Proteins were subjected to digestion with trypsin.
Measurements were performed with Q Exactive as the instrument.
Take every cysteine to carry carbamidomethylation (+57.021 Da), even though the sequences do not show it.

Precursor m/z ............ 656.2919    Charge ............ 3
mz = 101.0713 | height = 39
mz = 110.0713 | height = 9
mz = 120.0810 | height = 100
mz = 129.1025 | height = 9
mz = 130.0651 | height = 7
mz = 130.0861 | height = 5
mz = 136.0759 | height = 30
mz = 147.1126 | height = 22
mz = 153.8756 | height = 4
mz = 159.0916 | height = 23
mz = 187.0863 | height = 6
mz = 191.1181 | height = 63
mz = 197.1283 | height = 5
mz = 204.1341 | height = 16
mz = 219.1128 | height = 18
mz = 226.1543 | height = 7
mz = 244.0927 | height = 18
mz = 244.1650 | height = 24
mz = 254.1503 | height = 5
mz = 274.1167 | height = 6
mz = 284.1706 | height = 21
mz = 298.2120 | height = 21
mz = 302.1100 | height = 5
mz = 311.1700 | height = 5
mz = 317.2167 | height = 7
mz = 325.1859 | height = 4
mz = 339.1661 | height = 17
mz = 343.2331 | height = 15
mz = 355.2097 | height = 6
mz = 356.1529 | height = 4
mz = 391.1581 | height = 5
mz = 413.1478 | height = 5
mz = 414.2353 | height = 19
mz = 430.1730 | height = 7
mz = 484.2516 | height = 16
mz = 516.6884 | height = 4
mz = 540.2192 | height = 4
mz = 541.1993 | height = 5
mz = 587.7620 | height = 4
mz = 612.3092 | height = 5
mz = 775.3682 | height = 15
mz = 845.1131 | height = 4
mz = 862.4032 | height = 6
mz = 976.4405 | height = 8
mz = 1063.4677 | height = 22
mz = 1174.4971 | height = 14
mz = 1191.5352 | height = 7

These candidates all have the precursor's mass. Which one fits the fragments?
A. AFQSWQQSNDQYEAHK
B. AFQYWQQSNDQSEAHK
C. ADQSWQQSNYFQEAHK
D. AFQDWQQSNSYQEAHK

AFQDWQQSNSYQEAHK, option D.

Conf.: secure
Peak labels: imm(Q) (101.0713); imm(H) (110.0713); imm(F) (120.0810); y1-H2O (129.1025); y1-NH3 (130.0861); imm(Y) (136.0759); y1 (147.1126); imm(W) (159.0916); a2 (191.1181); b2 (219.1128); internal QD (244.0927); internal DW-CO (274.1167); y2 (284.1706); internal DW (302.1100); y3 (355.2097); internal FQD (391.1581); internal QDW (430.1730); y4 (484.2516); y10-NH3++ (587.7620); y5 (612.3092); y6 (775.3682); y7 (862.4032); y8 (976.4405); y9 (1063.4677); b10-H2O (1174.4971); y10 (1191.5352)